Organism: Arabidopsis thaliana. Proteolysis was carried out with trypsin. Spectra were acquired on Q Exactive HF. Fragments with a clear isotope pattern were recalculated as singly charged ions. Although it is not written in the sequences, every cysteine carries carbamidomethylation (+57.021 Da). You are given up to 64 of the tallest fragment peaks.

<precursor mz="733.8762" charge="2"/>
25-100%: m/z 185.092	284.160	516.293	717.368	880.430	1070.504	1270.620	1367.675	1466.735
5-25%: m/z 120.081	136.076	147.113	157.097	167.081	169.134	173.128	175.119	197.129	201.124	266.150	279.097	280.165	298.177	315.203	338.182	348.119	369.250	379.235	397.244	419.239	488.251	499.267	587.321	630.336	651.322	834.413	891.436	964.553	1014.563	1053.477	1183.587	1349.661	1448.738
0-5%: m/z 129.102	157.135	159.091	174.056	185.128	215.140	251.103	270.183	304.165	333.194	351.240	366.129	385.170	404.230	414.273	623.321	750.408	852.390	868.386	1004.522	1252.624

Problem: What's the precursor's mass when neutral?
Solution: The m/z less the proton mass (1.00728), all multiplied by 2, is 1465.738 Da.

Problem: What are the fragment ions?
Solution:
175.119	y1 +R
419.239	y3 +PF
516.293	y4 +P
630.336	y5 +N
717.368	y6 +S
880.430	y7 +Y
1070.504	y8 +W[+3.9949]
1183.587	y9 +I
1270.620	y10 +S
1367.675	y11 +P
197.129	b2 +VP
284.160	b3 +S
397.244	b4 +I
587.321	b5 +W[+3.9949]
499.267	y4-17
1053.477	y8-17
1349.661	y11-18
266.150	b3-18
379.235	b4-18
169.134	a2
369.250	a4
1466.735	parent
157.097	int. PS-28
167.081	int. PS-18
173.128	int. SI-28
185.092	int. PS
201.124	int. SI
251.103	int. YS
280.165	int. PSI-18
298.177	int. PSI
304.165	int. IW[+3.9949]
488.251	int. PSIW[+3.9949]
120.081	imm F
136.076	imm Y
159.091	imm W

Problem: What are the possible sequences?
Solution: VPSIW[+3.9949]YSNPPFR (strong, 90%)

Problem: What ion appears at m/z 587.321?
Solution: The ion b5 gives the peak at m/z 587.321; it corresponds to the first 5 residues (VPSIW), charge 1+.